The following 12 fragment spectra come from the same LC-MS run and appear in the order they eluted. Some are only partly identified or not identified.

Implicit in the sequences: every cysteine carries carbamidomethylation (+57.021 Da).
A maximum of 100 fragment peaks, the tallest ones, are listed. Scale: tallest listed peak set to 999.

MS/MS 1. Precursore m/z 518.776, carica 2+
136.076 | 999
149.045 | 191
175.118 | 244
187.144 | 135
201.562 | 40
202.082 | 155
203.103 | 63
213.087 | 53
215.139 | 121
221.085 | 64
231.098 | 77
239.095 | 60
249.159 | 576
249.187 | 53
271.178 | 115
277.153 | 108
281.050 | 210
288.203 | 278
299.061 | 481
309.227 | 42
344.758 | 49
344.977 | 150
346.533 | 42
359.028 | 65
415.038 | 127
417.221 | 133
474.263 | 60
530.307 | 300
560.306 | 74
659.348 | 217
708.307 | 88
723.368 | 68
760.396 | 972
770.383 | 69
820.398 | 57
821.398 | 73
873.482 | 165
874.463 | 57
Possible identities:
  YLTEINQR: secure
Calculated monoisotopic mass: 1035.5349 Da
Explained intensity: 61%
Bond coverage: 6 of 7
Peak annotations:
m/z 136.076: immonium Y
m/z 175.118: y1
m/z 187.144: internal-LT-28
m/z 203.103: internal-TE-28
m/z 213.087: internal-TE-18
m/z 215.139: internal-LT
m/z 231.098: internal-TE
m/z 249.159: a2
m/z 277.153: b2
m/z 417.221: y3
m/z 530.307: y4
m/z 659.348: y5
m/z 760.396: y6
m/z 873.482: y7

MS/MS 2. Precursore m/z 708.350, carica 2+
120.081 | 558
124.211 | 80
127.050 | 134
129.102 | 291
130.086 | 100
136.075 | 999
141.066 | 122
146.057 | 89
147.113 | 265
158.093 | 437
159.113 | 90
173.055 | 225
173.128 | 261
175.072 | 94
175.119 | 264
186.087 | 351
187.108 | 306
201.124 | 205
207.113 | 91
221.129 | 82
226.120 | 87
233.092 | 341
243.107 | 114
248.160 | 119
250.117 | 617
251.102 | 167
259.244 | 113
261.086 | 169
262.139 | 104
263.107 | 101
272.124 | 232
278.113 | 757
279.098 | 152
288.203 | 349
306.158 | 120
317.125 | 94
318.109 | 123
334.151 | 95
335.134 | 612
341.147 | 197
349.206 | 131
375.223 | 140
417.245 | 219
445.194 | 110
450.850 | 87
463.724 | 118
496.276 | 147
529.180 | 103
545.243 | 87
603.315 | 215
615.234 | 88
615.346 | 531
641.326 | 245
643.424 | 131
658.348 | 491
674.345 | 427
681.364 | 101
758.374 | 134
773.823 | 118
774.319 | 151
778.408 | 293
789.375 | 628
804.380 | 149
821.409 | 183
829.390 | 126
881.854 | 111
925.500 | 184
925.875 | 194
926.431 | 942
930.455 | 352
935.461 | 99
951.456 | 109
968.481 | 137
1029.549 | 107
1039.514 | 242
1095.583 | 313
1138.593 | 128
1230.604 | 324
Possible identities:
  NYGLFYPNEK(carb)K: probable
Calculated monoisotopic mass: 1414.6881 Da
Explained intensity: 34%
Bond coverage: 6 of 10
Peak annotations:
m/z 120.081: immonium F
m/z 129.102: y1-18
m/z 130.086: y1-17
m/z 136.075: immonium Y
m/z 147.113: y1
m/z 250.117: a2
m/z 261.086: b2-17
m/z 278.113: b2
m/z 317.125: b3-18
m/z 318.109: b3-17
m/z 335.134: b3
m/z 341.147: internal-PNE
m/z 641.326: y5-17
m/z 658.348: y5
m/z 804.380: y6-17
m/z 821.409: y6
m/z 951.456: y7-17
m/z 968.481: y7
m/z 1138.593: y9

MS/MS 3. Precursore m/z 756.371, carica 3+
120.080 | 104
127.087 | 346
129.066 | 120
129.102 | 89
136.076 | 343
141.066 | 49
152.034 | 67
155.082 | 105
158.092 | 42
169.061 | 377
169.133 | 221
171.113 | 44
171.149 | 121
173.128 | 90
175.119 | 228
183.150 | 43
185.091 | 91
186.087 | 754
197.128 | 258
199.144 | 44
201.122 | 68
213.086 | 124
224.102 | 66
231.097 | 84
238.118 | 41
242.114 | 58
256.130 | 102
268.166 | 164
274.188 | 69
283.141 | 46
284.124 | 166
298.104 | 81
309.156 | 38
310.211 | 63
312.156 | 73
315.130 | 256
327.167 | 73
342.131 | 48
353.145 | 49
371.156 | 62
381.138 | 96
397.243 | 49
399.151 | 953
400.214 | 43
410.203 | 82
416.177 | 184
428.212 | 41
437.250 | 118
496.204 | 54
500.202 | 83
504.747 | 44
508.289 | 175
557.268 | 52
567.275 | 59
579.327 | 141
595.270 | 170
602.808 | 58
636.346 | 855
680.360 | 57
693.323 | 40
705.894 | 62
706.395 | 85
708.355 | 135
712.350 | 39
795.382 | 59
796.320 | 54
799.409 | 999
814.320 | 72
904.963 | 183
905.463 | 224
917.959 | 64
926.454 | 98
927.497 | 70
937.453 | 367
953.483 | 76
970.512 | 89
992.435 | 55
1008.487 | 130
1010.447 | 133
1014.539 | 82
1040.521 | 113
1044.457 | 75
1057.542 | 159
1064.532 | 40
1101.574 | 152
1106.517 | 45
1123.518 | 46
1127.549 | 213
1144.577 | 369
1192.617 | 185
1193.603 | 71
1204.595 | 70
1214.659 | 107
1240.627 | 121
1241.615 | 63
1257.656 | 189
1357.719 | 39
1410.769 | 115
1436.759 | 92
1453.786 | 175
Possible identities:
  GQETPGEDPVLSSK(carb)YGAAYVR: probable
Calculated monoisotopic mass: 2266.0866 Da
Explained intensity: 71%
Bond coverage: 15 of 20
Peak annotations:
m/z 127.087: internal-PG-28
m/z 129.066: internal-GA
m/z 136.076: immonium Y
m/z 155.082: internal-PG
m/z 158.092: a2
m/z 169.061: b2-17
m/z 169.133: internal-PV-28
m/z 173.128: internal-LS-28
m/z 175.119: y1
m/z 185.091: internal-DP-28
m/z 186.087: b2
m/z 197.128: internal-PV
m/z 201.122: internal-LS
m/z 213.086: internal-DP
m/z 231.097: internal-ET
m/z 238.118: internal-TPG-18
m/z 256.130: internal-TPG
m/z 274.188: y2
m/z 284.124: internal-PGE
m/z 298.104: b3-17
m/z 310.211: internal-PVL
m/z 312.156: internal-DPV
m/z 315.130: b3
m/z 342.131: internal-EDP
m/z 397.243: internal-PVLS
m/z 399.151: b4-17
m/z 400.214: y7^2
m/z 416.177: b4
m/z 437.250: y3
m/z 496.204: b5-17
m/z 508.289: y4
m/z 579.327: y5
m/z 595.270: internal-PGEDPV
m/z 636.346: y6
m/z 796.320: b8-18
m/z 799.409: y7
m/z 814.320: b8
m/z 917.959: y17-17^2
m/z 926.454: y17^2
m/z 953.483: y8-17
m/z 970.512: y8
m/z 992.435: b10-18
m/z 1010.447: b10
m/z 1040.521: y9-17
m/z 1057.542: y9
m/z 1123.518: b11
m/z 1127.549: y10-17
m/z 1144.577: y10
m/z 1240.627: y11-17
m/z 1257.656: y11
m/z 1436.759: y13-17
m/z 1453.786: y13

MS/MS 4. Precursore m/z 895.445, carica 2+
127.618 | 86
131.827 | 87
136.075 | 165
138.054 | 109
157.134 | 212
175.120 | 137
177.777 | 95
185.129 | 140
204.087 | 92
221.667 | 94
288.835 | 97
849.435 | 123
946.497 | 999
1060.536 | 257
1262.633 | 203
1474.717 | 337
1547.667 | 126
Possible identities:
  AIMPDTTNPPSYVLDR: probable
Calculated monoisotopic mass: 1788.8716 Da
Explained intensity: 77%
Bond coverage: 7 of 15
Peak annotations:
m/z 136.075: immonium Y
m/z 157.134: a2
m/z 175.120: y1
m/z 185.129: b2
m/z 849.435: y7
m/z 946.497: y8
m/z 1060.536: y9
m/z 1262.633: y11
m/z 1474.717: y13

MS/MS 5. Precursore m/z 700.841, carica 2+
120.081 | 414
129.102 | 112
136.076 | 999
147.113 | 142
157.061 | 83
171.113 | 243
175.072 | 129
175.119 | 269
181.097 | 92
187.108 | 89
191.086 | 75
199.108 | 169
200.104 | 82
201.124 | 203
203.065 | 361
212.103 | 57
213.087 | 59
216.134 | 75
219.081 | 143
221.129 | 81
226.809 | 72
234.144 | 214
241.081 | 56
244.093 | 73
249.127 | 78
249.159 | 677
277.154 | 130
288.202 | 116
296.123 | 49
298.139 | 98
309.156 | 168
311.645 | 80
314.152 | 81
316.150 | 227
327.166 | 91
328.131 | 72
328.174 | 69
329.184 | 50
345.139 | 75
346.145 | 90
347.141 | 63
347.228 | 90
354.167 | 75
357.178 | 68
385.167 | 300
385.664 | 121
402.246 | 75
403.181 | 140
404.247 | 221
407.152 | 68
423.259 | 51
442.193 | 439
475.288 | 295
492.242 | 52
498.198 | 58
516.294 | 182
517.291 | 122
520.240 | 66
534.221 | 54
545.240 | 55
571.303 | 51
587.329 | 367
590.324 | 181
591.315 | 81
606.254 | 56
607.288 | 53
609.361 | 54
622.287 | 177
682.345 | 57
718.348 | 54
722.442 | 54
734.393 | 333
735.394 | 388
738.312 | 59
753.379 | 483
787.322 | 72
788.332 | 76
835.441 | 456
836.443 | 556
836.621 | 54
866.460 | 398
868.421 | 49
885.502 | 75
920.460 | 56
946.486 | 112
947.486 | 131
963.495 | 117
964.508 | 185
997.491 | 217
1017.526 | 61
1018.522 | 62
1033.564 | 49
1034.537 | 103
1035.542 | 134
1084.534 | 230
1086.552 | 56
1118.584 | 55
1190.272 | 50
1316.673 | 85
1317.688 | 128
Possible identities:
  SDLSMIYDAGLSK as its M+1 isotope: secure
Calculated monoisotopic mass: 1398.6701 Da
Explained intensity: 33%
Bond coverage: 10 of 12
Peak annotations:
m/z 129.102: y1-18
m/z 136.076: immonium Y
m/z 147.113: y1
m/z 175.072: a2
m/z 203.065: b2
m/z 216.134: y2-18
m/z 234.144: y2
m/z 244.093: internal-DAG
m/z 298.139: b3-18
m/z 316.150: b3
m/z 329.184: internal-AGLS
m/z 347.228: y3
m/z 357.178: internal-DAGL
m/z 385.167: b4-18
m/z 403.181: b4
m/z 404.247: y4
m/z 407.152: internal-YDAG
m/z 475.288: y5
m/z 534.221: b5
m/z 753.379: y7
m/z 866.460: y8
m/z 997.491: y9
m/z 1084.534: y10

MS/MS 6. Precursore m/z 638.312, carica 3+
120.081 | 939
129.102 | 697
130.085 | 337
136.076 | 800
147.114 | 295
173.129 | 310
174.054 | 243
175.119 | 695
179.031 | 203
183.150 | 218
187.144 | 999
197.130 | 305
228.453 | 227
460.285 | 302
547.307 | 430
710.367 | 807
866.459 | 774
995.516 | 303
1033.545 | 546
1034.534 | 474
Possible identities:
  TIDSNVSEAEGVYSALEK as its M+1 isotope: probable
Calculated monoisotopic mass: 1910.9109 Da
Explained intensity: 61%
Bond coverage: 6 of 17
Peak annotations:
m/z 129.102: y1-18
m/z 130.085: y1-17
m/z 136.076: immonium Y
m/z 147.114: y1
m/z 187.144: a2
m/z 197.130: b2-18
m/z 460.285: y4
m/z 547.307: y5
m/z 710.367: y6
m/z 866.459: y8
m/z 995.516: y9

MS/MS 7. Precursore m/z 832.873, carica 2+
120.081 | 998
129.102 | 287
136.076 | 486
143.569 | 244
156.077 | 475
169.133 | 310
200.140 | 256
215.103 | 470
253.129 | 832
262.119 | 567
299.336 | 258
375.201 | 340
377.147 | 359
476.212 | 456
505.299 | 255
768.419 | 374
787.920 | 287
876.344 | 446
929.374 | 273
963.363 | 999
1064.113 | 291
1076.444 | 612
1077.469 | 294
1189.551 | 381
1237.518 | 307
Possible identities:
  VDFNIISGTSMSCPH: secure
Calculated monoisotopic mass: 1663.7334 Da
Explained intensity: 60%
Bond coverage: 7 of 14
Peak annotations:
m/z 120.081: immonium F
m/z 156.077: y1
m/z 215.103: b2
m/z 253.129: y2
m/z 262.119: internal-FN
m/z 375.201: internal-FNI
m/z 377.147: internal-DFN
m/z 476.212: b4
m/z 876.344: y8
m/z 963.363: y9
m/z 1076.444: y10

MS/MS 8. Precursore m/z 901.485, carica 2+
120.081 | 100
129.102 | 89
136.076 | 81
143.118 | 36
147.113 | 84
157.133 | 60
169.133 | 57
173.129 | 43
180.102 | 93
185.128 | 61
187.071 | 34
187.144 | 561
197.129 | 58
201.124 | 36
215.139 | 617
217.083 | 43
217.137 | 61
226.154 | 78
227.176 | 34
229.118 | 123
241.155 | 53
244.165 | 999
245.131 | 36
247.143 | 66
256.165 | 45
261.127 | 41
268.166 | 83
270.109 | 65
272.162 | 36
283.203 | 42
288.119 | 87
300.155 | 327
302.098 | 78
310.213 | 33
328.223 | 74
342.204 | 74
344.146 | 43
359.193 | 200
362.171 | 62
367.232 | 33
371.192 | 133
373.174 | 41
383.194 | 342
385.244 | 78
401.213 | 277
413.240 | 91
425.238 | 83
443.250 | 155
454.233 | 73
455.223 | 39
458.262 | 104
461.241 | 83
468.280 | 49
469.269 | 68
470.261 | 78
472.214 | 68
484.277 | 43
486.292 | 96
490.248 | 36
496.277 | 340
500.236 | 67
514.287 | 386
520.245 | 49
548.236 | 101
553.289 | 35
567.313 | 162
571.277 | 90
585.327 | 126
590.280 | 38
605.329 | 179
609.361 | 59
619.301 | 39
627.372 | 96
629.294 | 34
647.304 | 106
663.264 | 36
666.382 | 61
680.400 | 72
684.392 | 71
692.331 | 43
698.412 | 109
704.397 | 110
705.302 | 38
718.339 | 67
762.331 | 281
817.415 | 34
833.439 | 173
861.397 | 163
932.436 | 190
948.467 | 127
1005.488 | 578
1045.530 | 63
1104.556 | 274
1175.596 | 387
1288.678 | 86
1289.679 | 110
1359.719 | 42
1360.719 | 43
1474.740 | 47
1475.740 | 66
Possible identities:
  TLIDAIAVGN(deam)EVFVDPK: secure
Calculated monoisotopic mass: 1800.9509 Da
Explained intensity: 67%
Bond coverage: 15 of 16
Peak annotations:
m/z 120.081: immonium F
m/z 129.102: y1-18
m/z 147.113: y1
m/z 157.133: internal-AI-28
m/z 185.128: internal-AI
m/z 187.071: internal-DA
m/z 187.144: a2
m/z 197.129: b2-18
m/z 201.124: internal-ID-28
m/z 215.139: b2
m/z 226.154: y2-18
m/z 227.176: internal-LI
m/z 229.118: internal-ID
m/z 244.165: y2
m/z 247.143: internal-VF
m/z 256.165: internal-AIA
m/z 300.155: internal-IDA
m/z 302.098: internal-GN(deam)E
m/z 310.213: b3-18
m/z 328.223: b3
m/z 342.204: internal-LID
m/z 344.146: internal-N(deam)EV
m/z 359.193: y3
m/z 362.171: internal-FVD
m/z 371.192: internal-DAIA
m/z 413.240: internal-LIDA
m/z 425.238: b4-18
m/z 443.250: b4
m/z 458.262: y4
m/z 461.241: internal-VFVD
m/z 486.292: a5
m/z 496.277: b5-18
m/z 514.287: b5
m/z 605.329: y5
m/z 609.361: b6-18
m/z 627.372: b6
m/z 680.400: b7-18
m/z 698.412: b7
m/z 704.397: y6
m/z 833.439: y7
m/z 948.467: y8
m/z 1005.488: y9
m/z 1104.556: y10
m/z 1175.596: y11
m/z 1288.678: y12
m/z 1289.679: y12 iso1
m/z 1359.719: y13
m/z 1360.719: y13 iso1
m/z 1474.740: y14
m/z 1475.740: y14 iso1

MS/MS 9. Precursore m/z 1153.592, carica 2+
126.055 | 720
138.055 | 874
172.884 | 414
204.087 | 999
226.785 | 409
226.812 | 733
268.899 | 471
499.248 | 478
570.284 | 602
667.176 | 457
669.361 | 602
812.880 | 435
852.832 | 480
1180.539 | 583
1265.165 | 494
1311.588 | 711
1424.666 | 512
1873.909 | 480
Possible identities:
  VAAAADAVVLIMGSDQSIETESK as its M+1 isotope: probable
Calculated monoisotopic mass: 2304.1519 Da
Explained intensity: 33%
Bond coverage: 6 of 22
Peak annotations:
m/z 499.248: b6
m/z 570.284: b7
m/z 669.361: b8
m/z 1180.539: y11
m/z 1311.588: y12
m/z 1424.666: y13

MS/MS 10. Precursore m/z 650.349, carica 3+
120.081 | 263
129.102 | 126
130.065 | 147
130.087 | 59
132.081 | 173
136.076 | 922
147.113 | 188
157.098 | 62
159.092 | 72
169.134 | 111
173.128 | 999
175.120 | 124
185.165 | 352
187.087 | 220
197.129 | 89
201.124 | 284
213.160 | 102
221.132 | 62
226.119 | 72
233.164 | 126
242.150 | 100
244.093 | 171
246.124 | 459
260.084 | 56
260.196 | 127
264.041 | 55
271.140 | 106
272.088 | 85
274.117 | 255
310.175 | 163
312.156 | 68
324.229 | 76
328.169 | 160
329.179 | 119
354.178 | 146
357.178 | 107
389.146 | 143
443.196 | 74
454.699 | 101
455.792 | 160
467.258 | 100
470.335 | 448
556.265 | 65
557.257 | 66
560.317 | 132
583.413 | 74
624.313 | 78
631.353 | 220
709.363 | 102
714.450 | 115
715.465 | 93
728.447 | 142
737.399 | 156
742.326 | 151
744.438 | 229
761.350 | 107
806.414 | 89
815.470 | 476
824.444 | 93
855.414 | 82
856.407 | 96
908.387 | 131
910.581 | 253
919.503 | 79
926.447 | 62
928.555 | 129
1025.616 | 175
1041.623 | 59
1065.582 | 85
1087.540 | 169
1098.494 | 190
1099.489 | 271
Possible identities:
  LFDADQAM(ox)LLALANTGIR: probable
Calculated monoisotopic mass: 1948.0088 Da
Explained intensity: 16%
Bond coverage: 8 of 17
Peak annotations:
m/z 120.081: immonium F
m/z 175.120: y1
m/z 233.164: a2
m/z 560.317: y5
m/z 631.353: y6
m/z 744.438: y7
m/z 761.350: b7
m/z 815.470: y8
m/z 908.387: b8
m/z 928.555: y9

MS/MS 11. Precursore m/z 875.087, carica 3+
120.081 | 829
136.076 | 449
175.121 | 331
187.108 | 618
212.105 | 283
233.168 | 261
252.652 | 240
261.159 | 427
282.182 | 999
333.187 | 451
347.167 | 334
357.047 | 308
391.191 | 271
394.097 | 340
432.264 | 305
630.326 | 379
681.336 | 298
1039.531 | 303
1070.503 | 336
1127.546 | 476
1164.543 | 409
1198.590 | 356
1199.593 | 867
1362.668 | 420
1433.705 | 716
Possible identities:
  VSLFIDNMDGVAYASNN(deam)EIHVSAR: uncertain
  VSLFIDNMDGVAYASN(deam)NEIHVSAR: outside chance
Peak annotations for the leading candidate:
m/z 120.081: immonium F
m/z 136.076: immonium Y
m/z 175.121: y1
m/z 187.108: b2
m/z 233.168: internal-LF-28
m/z 261.159: internal-LF
m/z 282.182: b3-18
m/z 333.187: y3
m/z 432.264: y4
m/z 681.336: y12^2
m/z 1127.546: y10
m/z 1198.590: y11

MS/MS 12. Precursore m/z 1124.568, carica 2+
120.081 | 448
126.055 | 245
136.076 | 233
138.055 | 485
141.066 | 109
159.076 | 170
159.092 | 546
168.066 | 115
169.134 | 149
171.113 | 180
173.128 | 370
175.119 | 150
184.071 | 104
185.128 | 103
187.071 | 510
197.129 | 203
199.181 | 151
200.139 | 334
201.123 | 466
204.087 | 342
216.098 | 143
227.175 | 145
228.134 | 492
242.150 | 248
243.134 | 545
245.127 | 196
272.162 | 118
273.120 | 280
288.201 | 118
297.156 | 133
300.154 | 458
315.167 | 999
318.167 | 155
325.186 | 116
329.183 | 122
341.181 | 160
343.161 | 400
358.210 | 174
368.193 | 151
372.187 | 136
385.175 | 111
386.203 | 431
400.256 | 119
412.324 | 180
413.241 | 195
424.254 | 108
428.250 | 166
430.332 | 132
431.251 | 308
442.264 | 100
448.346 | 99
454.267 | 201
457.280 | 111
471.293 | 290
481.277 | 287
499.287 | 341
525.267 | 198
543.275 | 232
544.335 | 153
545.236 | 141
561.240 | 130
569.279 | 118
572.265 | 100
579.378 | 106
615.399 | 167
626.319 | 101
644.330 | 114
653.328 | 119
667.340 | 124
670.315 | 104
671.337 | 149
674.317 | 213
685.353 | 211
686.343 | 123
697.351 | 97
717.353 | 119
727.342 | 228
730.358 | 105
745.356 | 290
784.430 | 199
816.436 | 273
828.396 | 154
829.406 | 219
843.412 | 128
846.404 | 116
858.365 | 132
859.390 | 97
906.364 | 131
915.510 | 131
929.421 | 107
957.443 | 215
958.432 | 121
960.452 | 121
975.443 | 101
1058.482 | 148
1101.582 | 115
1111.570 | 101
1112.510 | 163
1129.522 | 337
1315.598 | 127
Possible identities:
  SINIDMATETAWVGSGALLGEL: secure
Calculated monoisotopic mass: 2247.1093 Da
Explained intensity: 43%
Bond coverage: 14 of 21
Peak annotations:
m/z 159.092: immonium W
m/z 173.128: a2
m/z 201.123: b2
m/z 216.098: internal-SGA
m/z 242.150: internal-GAL
m/z 243.134: y2-18
m/z 273.120: internal-GSGA
m/z 297.156: b3-18
m/z 300.154: y3-18
m/z 315.167: b3
m/z 318.167: y3
m/z 329.183: internal-SGAL
m/z 343.161: internal-NID
m/z 400.256: a4
m/z 413.241: y4-18
m/z 428.250: b4
m/z 431.251: y4
m/z 525.267: b5-18
m/z 543.275: b5
m/z 544.335: y5
m/z 674.317: b6
m/z 727.342: b7-18
m/z 745.356: b7
m/z 816.436: y9
m/z 828.396: b8-18
m/z 846.404: b8
m/z 915.510: y10
m/z 957.443: b9-18
m/z 958.432: b9-17
m/z 975.443: b9
m/z 1058.482: b10-18
m/z 1101.582: y11
m/z 1129.522: b11-18
m/z 1315.598: b12-18

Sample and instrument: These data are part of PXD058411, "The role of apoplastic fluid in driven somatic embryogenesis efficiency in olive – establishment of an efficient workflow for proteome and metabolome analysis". The biological material was derived from Olea europaea subsp. europaea. Recorded for this sample: strain: cultivar Galega vulgar, embryogenic line; material: conditioned culture medium (secretome). The proteins had been digested by trypsin. MS instrument: Orbitrap Exploris 240.